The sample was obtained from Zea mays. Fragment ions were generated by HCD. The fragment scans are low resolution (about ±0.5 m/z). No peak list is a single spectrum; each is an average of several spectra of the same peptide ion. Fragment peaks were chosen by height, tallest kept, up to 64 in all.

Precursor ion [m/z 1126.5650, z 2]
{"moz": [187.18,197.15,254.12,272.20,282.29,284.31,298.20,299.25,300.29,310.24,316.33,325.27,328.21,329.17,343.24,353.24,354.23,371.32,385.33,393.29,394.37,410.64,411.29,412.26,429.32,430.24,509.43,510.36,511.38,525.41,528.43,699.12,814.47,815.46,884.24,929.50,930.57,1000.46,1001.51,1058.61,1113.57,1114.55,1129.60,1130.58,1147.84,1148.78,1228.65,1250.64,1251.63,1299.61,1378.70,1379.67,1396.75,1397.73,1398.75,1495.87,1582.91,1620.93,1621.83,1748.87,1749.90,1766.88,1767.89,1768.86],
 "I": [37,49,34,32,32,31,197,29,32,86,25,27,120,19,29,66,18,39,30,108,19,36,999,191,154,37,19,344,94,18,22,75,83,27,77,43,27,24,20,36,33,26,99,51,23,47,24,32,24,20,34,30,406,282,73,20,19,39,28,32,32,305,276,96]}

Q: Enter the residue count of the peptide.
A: 21 residues.

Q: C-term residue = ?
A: Lysine (K)

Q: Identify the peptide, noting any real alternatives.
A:
  ATLTVPSSVPAVAEDC[+57.0215]EQLHK - 98%

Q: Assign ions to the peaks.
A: 1396.75: y12 | 1766.88: y16 | 1397.73: y12 iso1 | 1767.89: y16 iso1 | 1129.60: y9 | 814.47: y6 | 884.24: y16++ | 699.12: y12++ | 1130.58: y9 iso1 | 929.50: y7 | 1058.61: y8 | 1378.70: y12-H2O | 1748.87: y16-H2O | 284.31: y2 | 815.46: y6 iso1 | 930.57: y7 iso1 | 1228.65: y10 | 1495.87: y13 | 1582.91: y14 | 525.41: y4

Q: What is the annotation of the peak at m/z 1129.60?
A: It is y9 at m/z 1129.60: the last 9 residues (AEDCEQLHK), charge 1+.

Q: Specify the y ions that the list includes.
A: y2, y4, y6, y7, y8, y9, y10, y12, y13, y14 and y16.